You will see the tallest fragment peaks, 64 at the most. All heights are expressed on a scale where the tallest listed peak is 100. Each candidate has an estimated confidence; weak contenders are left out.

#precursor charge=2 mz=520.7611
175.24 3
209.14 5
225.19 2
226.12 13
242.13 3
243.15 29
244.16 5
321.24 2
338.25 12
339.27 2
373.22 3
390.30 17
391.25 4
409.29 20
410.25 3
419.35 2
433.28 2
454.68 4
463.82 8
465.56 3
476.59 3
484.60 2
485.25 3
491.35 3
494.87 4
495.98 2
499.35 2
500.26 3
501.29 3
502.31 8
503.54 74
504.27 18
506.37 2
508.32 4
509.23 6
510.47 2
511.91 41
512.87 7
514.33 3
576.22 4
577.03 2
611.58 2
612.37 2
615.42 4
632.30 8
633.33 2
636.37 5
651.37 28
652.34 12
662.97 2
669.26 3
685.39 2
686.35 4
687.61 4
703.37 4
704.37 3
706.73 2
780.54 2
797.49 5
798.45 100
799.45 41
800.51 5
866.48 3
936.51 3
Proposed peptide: NQFEIAYR
Assignment confidence: 99%
PTMs: none; Chemical formula: C47H69N13O14; Monoisotopic mass: 1039.5087 Da; Share of listed intensity explained: 65%; Bonds covered: 6 of 7; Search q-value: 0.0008; Neutral mass: 1039.508 Da; Order not fixed by the main ion series: E4-I5
What each peak is:
| m/z | ion |
|---|---|
| 175.24 | y1 |
| 225.19 | b2-H2O |
| 226.12 | b2-NH3 |
| 243.15 | b2 |
| 321.24 | y2-NH3 |
| 338.25 | y2 |
| 373.22 | b3-NH3 |
| 390.30 | b3 |
| 409.29 | y3 |
| 410.25 | y3 M+1 |
| 463.82 | y7++ |
| 502.31 | b4-NH3 |
| 504.27 | y4-H2O |
| 511.91 | parent-H2O++ |
| 632.30 | b5 |
| 651.37 | y5 |
| 652.34 | y5 M+1 |
| 685.39 | b6-H2O |
| 686.35 | b6-NH3 |
| 703.37 | b6 |
| 798.45 | y6 |
| 799.45 | y6 M+1 |
| 866.48 | b7 |

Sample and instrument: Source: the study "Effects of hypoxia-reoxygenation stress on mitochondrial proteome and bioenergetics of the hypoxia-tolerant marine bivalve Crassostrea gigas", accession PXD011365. The sample under study is from Magallana gigas. Peptides were generated by digestion with trypsin. Fragment m/z values are accurate only to about 0.5.